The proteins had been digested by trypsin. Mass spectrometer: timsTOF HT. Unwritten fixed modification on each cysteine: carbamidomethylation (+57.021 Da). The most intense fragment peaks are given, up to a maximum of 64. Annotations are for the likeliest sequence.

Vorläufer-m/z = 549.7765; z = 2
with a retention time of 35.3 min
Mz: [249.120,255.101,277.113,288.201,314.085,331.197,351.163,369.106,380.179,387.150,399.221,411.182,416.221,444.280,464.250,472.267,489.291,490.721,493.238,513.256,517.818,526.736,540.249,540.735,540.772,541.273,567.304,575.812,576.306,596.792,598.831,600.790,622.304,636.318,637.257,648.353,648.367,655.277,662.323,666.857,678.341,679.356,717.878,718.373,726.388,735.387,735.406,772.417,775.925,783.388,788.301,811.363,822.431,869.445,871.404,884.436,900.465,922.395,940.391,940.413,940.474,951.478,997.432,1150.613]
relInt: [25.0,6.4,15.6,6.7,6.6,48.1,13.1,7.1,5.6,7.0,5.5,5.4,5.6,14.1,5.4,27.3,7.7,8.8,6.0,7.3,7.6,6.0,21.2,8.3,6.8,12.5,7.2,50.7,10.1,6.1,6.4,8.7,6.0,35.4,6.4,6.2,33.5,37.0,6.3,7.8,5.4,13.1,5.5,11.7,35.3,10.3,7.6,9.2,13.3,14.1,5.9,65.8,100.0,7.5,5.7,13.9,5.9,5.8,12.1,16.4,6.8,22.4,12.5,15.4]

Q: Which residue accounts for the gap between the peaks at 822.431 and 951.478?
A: The spacing comes out at 129.047. That corresponds to glutamate (E), residue mass 129.043.

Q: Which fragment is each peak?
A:
331.197 → y3 +PSK
444.280 → y4 +I
648.367 → y6 +GF
735.406 → y7 +S
822.431 → y8 +S
951.478 → y9 +E
277.113 → b2 +FE
655.277 → b6
718.373 → y7-NH3
637.257 → b6-H2O
249.120 → a2
540.772 → precursor-H2O^2+
541.273 → precursor-NH3^2+

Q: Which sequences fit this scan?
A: FESSGFIPSK - 99%

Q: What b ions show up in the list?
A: b2 and b6.

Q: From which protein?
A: Uncharacterized protein (NEF87_004597, A0ABY6HZK1), residues 20 to 29.

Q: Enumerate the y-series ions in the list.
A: y3, y4, y6, y7, y8 and y9.